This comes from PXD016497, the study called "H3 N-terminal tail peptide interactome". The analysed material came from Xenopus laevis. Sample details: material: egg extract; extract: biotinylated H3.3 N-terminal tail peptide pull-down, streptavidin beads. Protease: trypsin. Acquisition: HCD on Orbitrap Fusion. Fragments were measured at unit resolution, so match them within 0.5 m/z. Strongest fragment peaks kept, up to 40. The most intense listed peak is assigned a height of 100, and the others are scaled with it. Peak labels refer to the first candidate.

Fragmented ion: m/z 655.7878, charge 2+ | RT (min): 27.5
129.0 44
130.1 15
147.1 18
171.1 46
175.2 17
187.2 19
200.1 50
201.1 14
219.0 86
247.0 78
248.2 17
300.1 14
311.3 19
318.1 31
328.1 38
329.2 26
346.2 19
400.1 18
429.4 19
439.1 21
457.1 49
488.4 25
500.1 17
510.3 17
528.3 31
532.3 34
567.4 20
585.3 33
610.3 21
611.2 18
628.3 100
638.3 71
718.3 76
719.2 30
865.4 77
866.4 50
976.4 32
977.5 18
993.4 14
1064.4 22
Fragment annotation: y1 +K (147.1) | y3 +QA (346.2) | y5 +GE (532.3) | y7 +GE (718.3) | y8 +F (865.4) | y9 +Q (993.4) | y10 +A (1064.4) | b2 +DM (247.0) | b3 +A (318.1) | y1-H2O (129.0) | y2-H2O (200.1) | y3-H2O (328.1) | y9-H2O^2 (488.4) | b3-H2O (300.1) | a2 (219.0) | y7+i (719.2) | y8+i (866.4)
ID: DMAQFGEGEQAK, probability 0.99
Modifications: none | Matched intensity: 52% | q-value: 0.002 | Precursor neutral mass: 1309.561 Da | Order not shown by the fragments: D1-M2, G6-E7, G8-E9, Q10-A11